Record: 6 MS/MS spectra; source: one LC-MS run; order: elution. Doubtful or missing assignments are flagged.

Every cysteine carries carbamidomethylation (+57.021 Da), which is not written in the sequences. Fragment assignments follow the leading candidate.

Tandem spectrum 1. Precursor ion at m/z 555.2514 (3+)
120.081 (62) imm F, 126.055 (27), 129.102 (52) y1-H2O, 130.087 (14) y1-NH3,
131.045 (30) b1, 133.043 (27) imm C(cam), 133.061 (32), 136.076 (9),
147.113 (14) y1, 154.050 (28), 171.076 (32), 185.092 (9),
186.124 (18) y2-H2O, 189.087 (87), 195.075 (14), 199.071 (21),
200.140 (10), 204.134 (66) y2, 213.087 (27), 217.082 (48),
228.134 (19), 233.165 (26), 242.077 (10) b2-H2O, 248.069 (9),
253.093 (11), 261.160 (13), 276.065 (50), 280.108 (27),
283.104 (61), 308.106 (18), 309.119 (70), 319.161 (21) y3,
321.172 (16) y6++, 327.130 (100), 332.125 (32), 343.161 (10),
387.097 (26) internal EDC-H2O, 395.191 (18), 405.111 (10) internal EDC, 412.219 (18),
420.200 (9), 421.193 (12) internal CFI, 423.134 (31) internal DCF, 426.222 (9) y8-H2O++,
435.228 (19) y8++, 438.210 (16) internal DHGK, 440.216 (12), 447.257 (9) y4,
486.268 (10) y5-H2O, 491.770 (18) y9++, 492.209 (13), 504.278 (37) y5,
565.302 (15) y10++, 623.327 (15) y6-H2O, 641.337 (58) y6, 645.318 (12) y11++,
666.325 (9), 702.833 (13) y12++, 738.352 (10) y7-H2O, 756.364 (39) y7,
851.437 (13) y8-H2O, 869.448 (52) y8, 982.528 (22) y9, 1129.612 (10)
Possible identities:
1. (carb)-SEDCFILDHGKDGK: 99%
Mods: carbamylation on the N-terminus
Source protein: Gelsolin (GSN, P06396)
Protein positions: 328-341

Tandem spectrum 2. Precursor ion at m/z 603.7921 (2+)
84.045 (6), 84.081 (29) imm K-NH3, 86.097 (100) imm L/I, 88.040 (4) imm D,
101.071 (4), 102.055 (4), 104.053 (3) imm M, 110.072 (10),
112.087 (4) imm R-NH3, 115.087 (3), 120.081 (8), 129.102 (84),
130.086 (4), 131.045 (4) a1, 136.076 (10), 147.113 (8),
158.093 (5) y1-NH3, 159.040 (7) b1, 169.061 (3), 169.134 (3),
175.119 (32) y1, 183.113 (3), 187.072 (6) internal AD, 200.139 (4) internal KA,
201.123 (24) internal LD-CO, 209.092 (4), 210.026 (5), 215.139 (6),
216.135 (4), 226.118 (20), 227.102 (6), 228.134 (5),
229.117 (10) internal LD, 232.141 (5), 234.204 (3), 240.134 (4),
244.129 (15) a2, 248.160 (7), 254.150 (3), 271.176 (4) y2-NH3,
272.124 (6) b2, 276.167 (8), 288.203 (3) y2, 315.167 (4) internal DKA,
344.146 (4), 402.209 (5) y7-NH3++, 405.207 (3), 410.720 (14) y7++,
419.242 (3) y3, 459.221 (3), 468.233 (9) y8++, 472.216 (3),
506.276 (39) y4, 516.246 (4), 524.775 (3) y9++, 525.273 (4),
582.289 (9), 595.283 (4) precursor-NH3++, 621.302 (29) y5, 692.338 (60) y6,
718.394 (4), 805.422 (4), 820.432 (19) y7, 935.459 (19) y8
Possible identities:
1. (carb)-DLDKADSMIR: 99%
Mods: carbamylation on the N-terminus
Source protein: Plectin (PLEC, Q15149)
Protein positions: 578-587

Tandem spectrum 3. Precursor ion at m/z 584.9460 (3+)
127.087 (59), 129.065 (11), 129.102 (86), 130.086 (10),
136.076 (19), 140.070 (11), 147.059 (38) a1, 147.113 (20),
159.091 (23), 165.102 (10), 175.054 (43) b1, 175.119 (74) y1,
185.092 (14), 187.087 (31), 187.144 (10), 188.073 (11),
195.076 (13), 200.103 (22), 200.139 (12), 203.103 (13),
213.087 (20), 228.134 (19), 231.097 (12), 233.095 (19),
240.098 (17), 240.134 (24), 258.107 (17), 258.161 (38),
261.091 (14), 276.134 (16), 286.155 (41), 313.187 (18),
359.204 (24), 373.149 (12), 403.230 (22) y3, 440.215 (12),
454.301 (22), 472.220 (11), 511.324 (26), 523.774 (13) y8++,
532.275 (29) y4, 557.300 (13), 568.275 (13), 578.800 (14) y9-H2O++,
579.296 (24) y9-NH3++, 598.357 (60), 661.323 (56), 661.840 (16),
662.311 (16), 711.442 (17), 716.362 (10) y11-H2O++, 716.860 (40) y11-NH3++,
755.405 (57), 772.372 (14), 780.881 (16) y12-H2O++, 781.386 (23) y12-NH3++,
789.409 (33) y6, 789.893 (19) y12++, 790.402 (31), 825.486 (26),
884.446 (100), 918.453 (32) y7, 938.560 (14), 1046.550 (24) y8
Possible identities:
1. (carb)-MEQFQKEKEELDR: 99%
Mods: carbamylation on the N-terminus
Source protein: Hsp90 co-chaperone Cdc37 (CDC37, Q16543)
Protein positions: 40-52

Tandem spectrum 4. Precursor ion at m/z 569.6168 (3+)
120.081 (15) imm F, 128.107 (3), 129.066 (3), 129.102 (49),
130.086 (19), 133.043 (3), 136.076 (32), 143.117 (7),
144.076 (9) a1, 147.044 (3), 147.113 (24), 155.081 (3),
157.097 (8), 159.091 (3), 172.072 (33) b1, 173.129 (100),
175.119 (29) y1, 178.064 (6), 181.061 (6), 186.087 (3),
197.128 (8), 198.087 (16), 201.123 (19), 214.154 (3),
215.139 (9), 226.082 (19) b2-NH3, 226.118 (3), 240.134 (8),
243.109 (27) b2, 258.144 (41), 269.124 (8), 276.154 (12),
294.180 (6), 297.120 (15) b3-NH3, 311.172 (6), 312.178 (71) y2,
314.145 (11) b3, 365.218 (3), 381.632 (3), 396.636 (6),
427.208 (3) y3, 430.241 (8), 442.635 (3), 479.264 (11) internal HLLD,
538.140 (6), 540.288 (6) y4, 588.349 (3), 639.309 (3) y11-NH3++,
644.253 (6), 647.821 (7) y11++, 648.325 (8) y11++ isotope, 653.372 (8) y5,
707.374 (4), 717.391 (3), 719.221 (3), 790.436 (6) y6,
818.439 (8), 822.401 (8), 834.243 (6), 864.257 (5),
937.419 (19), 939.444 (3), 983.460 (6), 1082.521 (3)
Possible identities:
1. (carb)-QAAVGQGDFHLLDHR: 99%
Mods: carbamylation on the N-terminus
Source protein: Protein SCO2 homolog, mitochondrial (SCO2, O43819)
Protein positions: 96-110

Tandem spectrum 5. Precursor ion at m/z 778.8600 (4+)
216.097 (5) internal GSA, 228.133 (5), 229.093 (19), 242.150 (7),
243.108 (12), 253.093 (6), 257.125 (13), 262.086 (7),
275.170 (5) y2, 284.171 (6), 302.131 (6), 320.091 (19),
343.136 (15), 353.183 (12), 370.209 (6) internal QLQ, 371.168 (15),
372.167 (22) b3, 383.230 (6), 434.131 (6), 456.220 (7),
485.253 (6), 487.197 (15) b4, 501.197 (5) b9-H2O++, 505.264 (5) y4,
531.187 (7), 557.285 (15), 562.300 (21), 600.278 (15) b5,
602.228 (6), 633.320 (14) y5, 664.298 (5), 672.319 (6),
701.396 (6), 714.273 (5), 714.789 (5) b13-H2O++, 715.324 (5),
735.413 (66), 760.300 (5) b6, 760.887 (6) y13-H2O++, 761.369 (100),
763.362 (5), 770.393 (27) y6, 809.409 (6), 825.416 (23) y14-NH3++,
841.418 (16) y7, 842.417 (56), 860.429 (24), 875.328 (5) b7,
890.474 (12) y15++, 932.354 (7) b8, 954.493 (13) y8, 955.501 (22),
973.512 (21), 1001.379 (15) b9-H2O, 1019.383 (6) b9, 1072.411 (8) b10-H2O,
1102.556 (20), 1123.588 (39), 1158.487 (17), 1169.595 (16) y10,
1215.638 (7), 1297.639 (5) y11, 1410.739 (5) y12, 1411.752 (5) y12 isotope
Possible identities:
1. AYHDLCDGSAN(deam)QLQQLQSQLAHQTEQK: 35%
2. AYHDLCDGSANQ(deam)LQQLQSQLAHQTEQK: 30%
3. AYHDLCDGSANQLQQLQSQLAHQTEQK at M+1: 20%
Source protein: Microtubule-actin cross-linking factor 1, isoforms 1/2/3/4/5 (MACF1, Q9UPN3)
Protein positions: 1517-1543

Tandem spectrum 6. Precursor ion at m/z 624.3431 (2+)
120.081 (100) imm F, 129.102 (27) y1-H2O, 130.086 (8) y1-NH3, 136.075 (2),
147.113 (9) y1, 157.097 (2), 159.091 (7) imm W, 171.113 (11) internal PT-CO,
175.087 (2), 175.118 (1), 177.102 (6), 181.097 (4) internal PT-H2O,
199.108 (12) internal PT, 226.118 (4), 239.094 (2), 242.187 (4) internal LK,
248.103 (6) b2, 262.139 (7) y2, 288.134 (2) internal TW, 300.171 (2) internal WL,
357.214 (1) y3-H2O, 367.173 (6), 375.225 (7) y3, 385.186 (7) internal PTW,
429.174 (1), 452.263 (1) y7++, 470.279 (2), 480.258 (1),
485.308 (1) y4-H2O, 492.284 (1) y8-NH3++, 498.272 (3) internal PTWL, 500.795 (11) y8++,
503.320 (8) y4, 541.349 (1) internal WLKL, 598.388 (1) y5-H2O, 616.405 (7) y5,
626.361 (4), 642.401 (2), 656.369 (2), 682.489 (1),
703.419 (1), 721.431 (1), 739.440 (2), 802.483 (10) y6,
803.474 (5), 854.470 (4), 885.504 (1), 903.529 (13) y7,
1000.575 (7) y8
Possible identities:
1. (carb)-GFPTWLKLDK: 99%
Mods: carbamylation on the N-terminus
Source protein: Ezrin (EZR, P15311)
Protein positions: 54-63

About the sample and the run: Organism(s): Homo sapiens. Enzyme: trypsin. Fragmentation = HCD.